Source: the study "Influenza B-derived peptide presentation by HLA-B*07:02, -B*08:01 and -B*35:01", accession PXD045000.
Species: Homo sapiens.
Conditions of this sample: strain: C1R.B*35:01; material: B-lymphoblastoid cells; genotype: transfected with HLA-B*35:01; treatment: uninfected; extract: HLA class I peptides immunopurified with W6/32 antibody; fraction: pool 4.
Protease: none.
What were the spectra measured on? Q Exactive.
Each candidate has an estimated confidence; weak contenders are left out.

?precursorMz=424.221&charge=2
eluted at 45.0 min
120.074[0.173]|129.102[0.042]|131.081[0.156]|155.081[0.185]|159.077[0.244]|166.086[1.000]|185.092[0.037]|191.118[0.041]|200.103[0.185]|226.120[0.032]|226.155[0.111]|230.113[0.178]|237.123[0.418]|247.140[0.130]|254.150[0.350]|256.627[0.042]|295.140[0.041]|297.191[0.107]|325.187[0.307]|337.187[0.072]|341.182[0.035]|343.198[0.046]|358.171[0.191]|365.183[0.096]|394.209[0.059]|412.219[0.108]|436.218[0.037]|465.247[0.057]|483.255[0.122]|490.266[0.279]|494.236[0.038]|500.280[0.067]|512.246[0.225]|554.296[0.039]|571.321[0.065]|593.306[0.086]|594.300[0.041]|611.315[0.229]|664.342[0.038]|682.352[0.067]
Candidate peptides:
1. GPGLASQAF - fairly confident
2. GPGLSAQAF - doubtful
The order of two neighbouring residues is in doubt.
Chemical formula: C38H58N10O12
Calculated monoisotopic mass: 846.4236 Da
Backbone bonds with an ion: 5 of 8
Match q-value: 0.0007
Protein match: POU domain, class 2, transcription factor 3 (POU2F3, Q9UKI9)
Residues: 142-150
Fragment matches (best match):
mz,ion
155.081,b2
166.086,y1
200.103,internal QA
237.123,y2
297.191,a4
325.187,b4
365.183,y3
465.247,b6-H2O
483.255,b6
554.296,internal PGLASQ
593.306,b7-H2O
611.315,b7
664.342,b8-H2O
682.352,b8
Further peaks fit a co-eluting peptide: SAAQPGVAF (2+), giving b2 159.077, b3 230.113, b4 358.171, y5 490.266, b6 512.246